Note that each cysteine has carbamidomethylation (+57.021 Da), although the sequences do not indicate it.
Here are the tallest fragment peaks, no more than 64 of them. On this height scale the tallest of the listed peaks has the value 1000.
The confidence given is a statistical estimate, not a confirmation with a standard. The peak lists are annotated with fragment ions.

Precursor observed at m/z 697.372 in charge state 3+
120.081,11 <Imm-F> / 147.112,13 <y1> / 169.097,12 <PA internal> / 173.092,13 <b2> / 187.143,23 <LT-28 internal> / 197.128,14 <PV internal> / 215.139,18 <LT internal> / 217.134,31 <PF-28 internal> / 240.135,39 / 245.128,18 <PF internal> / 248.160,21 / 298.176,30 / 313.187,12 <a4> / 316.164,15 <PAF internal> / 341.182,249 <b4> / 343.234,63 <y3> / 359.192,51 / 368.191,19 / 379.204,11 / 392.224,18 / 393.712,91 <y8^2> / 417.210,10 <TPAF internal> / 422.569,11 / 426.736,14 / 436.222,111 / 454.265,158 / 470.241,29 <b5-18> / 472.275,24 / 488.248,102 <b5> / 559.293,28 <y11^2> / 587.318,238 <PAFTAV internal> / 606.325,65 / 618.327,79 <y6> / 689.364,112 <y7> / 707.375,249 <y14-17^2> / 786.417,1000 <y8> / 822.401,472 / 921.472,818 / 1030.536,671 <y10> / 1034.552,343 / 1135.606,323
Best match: ATPAFTAVLTSPFPASGMPVK
Reliability: 0.99
PTMs: none | Chemical formula: C97H152N22O27S | Backbone bonds with an ion: 10 of 20 | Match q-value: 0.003 | Protein: Collagen alpha-2(VIII) chain (COL8A2, P25067) | Position in protein: 573-593 | Species: Homo sapiens | Measured neutral mass: 2089.094 Da | Residues whose order the peaks leave open: A1-T2, P3-A4, T6-T10, P12-F13, S16-M18, P19-V20

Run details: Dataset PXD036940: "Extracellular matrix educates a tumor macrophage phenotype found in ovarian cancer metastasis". In terms of species, the sample is from Homo sapiens. Conditions of this sample: clinical group: ovarian cancer metastasis; extract: ECM enrichment, urea solubilization, trypsin digest. Protease used: trypsin. Acquisition was done on Q Exactive.